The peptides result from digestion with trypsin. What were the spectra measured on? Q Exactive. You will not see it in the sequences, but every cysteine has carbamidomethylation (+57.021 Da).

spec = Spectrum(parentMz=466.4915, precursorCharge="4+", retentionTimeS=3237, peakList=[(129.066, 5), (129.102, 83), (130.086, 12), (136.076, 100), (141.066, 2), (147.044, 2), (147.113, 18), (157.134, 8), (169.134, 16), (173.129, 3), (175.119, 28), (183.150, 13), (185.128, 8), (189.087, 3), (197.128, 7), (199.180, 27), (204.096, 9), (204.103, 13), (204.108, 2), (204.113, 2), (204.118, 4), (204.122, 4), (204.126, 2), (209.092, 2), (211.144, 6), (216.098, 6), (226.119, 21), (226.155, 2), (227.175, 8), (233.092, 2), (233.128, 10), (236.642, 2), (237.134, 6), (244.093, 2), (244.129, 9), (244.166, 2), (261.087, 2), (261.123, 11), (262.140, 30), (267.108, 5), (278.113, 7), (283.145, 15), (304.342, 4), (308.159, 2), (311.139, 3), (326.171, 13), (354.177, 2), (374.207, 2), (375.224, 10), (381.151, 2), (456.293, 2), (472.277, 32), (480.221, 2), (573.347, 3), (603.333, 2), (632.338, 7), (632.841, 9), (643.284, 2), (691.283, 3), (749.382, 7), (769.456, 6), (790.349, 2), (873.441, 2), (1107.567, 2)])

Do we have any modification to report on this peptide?
No modifications to list.

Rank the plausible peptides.
FYNEHVKPVYNPLDK
Chance of being right: 99%

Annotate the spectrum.
147.113 [y_1], 262.140 [y_2], 375.224 [y_3], 472.277 [y_4], 236.642 [y_4^2], 749.382 [y_6], 311.139 [b_2], 691.283 [b_5], 790.349 [b_6], 129.102 [y_1-H2O], 130.086 [y_1-NH3], 244.129 [y_2-H2O], 283.145 [a_2], 326.171 [internal PLD], 381.151 [internal NEH], 480.221 [internal NEHV], 136.076 [Y immonium]

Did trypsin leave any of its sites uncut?
Count: 0.

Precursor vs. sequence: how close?
Calculated m/z 466.4913 implies an error of +0.3 ppm.